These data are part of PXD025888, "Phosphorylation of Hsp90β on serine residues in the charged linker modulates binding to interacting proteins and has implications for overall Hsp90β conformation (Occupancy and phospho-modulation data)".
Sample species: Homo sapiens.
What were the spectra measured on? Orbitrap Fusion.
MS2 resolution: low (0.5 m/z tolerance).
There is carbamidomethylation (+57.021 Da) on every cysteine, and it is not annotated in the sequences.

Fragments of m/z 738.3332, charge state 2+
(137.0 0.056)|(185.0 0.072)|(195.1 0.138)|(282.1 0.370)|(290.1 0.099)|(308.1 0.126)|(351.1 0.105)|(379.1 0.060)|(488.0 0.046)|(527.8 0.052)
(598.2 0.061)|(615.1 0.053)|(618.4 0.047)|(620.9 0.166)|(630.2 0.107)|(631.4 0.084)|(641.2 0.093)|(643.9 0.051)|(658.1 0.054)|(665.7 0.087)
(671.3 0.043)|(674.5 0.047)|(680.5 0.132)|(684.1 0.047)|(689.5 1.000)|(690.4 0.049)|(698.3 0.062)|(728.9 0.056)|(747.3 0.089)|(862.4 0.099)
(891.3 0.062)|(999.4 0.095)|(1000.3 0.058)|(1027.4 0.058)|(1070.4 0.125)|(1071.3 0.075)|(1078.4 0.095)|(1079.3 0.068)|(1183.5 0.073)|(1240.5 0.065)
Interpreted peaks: 185.0 = y1; 282.1 = y2; 641.2 = y10²⁺; 195.1 = b2; 308.1 = b3; 379.1 = b4; 891.3 = b8; 1027.4 = b9; 618.4 = y5-H3PO4; 698.3 = y5-H2O; 747.3 = y6-H3PO4; 862.4 = y7-H3PO4; 999.4 = y8-H3PO4; 1070.4 = y9-H3PO4; 1183.5 = y10-H3PO4; 1240.5 = y11-H3PO4; 620.9 = y11-H3PO4²⁺; 290.1 = b3-H2O; 351.1 = y3-H3PO4 or a4; 689.5 = parent-H3PO4²⁺; 1000.3 = y8-H3PO4+i; 1071.3 = y9-H3PO4+i
Candidate: HGLAHDEMK(+8)S(ph)PR(+10)
Match probability: 0.99
Mods: a heavy SILAC label on K9, phosphorylation on S10 and a heavy SILAC label on R12
Molecular formula: C45[13C]12H93N14[15N]6O21PS
Precursor error: +0.8 ppm
Explained intensity: 73%
Measured neutral mass: 1474.652 Da